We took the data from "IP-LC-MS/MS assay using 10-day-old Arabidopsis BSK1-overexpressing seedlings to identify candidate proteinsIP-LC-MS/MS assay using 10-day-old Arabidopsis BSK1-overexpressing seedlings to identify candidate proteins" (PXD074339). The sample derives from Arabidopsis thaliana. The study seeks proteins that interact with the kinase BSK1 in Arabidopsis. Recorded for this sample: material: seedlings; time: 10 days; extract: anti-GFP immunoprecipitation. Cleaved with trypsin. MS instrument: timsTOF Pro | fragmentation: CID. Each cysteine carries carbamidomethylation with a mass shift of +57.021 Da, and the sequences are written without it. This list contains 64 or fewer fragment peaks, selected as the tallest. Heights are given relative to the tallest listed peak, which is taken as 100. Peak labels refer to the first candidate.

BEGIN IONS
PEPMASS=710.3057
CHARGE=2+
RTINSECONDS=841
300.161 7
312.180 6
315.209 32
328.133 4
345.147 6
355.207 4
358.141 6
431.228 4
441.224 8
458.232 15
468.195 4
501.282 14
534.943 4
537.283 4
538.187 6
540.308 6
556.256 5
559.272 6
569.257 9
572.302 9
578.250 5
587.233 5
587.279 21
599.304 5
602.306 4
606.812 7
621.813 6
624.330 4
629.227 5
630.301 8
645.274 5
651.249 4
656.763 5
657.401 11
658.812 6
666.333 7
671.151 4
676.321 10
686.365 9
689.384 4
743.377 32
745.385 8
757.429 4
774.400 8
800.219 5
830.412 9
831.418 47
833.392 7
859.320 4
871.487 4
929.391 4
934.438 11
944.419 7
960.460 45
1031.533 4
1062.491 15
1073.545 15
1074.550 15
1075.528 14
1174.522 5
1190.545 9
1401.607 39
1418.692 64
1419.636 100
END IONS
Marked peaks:
ion	m/z
y2	312.180
b3	358.141
y3	441.224
b4-H2O	468.195
y6	774.400
y7	934.438
y8	1062.491
y9	1190.545
Putative peptide: NDQQCSFVEHR, probability 90%
Mods: only the fixed ones
Elemental formula: C57H86N20O21S
Calculated mass: 1418.5997 Da
Mass error: -2.0 ppm
Matched intensity: 9%
Cleavages seen: 6 of 10
Protein: AP-4 complex subunit sigma (At2g19790, O82201)
Position in protein: 44-54
Organism: Arabidopsis thaliana